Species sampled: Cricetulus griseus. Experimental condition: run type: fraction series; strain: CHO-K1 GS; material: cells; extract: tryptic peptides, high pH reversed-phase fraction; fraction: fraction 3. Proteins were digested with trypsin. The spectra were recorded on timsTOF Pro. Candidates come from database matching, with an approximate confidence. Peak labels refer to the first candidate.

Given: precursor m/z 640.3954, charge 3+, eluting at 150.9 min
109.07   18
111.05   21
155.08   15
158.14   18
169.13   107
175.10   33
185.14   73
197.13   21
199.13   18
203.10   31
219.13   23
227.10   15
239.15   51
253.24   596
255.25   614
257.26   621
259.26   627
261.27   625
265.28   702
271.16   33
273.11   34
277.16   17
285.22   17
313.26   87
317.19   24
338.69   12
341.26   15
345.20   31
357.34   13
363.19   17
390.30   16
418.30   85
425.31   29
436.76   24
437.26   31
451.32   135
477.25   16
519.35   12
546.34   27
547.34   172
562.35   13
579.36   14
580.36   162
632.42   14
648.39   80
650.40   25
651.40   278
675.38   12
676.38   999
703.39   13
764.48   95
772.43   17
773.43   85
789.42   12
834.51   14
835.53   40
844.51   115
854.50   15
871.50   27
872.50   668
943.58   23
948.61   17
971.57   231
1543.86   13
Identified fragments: a1 = 390.30, b1 = 418.30, y1 = 451.32, a2 = 519.35, b2 = 547.34, y2-H2O = 562.35, y2 = 580.36, a3 = 648.39, y3 = 651.40, b3 = 676.38, y4 = 764.48, b4 = 773.43, y5 = 835.53, a5 = 844.51, b5-H2O = 854.50, b5 = 872.50, a6 = 943.58, y6 = 948.61, b6 = 971.57
Proposed sequence: (+304.21)-LEEPVVLALAEK(+304.21) [near certain, 99%]
Theoretical neutral mass: 1918.1636 Da; Error: +0.4 ppm; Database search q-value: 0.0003; Taxon: Cricetulus griseus; Observed mass: 1918.164 Da; Specificity: one end was not made by the enzyme; Order taken from the database: none